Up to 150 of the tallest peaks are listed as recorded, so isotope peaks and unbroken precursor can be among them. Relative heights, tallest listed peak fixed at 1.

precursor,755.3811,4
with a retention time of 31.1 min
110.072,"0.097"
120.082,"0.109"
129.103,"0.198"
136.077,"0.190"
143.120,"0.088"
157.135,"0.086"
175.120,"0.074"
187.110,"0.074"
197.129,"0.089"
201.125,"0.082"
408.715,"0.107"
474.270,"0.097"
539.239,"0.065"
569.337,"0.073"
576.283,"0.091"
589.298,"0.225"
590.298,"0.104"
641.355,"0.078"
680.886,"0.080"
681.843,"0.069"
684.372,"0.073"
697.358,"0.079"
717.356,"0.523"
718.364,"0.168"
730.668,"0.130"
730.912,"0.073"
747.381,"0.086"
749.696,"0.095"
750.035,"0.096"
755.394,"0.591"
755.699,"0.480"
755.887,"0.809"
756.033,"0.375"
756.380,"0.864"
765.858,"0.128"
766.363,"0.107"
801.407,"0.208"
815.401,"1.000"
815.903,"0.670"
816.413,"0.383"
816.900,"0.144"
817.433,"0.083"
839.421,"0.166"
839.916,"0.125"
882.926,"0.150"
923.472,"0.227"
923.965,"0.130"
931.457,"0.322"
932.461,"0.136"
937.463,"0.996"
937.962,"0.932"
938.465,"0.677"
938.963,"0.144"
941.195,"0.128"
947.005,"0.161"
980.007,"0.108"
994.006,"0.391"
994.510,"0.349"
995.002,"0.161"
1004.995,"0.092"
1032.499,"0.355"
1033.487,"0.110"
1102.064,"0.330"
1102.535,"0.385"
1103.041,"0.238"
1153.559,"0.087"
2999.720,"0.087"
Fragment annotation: 120.082 [immonium F], 175.120 [y1], 197.129 [int(VP)], 201.125 [a2], 408.715 [y7++], 474.270 [y4], 576.283 [b16+++], 589.298 [y5], 590.298 [y5 isotope], 717.356 [y6], 718.364 [y6 isotope], 765.858 [b14++], 766.363 [b14++ isotope], 815.401 [b15++], 815.903 [b15++ isotope], 931.457 [y8], 932.461 [y8 isotope], 937.463 [b17++], 937.962 [b17++ isotope], 938.465 [b17++ 2nd isotope], 938.963 [b17++ 3rd isotope], 994.006 [b18++], 994.510 [b18++ isotope], 1032.499 [y9]
Assignment: DIASANRETERETGVPFITDVQDEVAR (confidence 90%)
PTMs: none; Intensity explained: 49%; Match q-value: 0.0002; Protein: FMN-binding glutamate synthase family protein (C3Y92_08075, A0A4P6HPT4); Order not fixed by the main ion series: D1-G14, E24-A26

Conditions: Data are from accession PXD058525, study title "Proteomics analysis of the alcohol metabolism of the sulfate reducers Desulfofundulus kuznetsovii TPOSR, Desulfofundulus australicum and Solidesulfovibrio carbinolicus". Sample conditions: material: cells; genotype: wild type; treatment: electron donor: ethanol; dose: 20 mM; medium: sulfate basal medium with cobalt and vitamin B12; time: mid-exponential phase. Enzyme: trypsin. Instrument used: Orbitrap Exploris 480. Fragmentation used: HCD.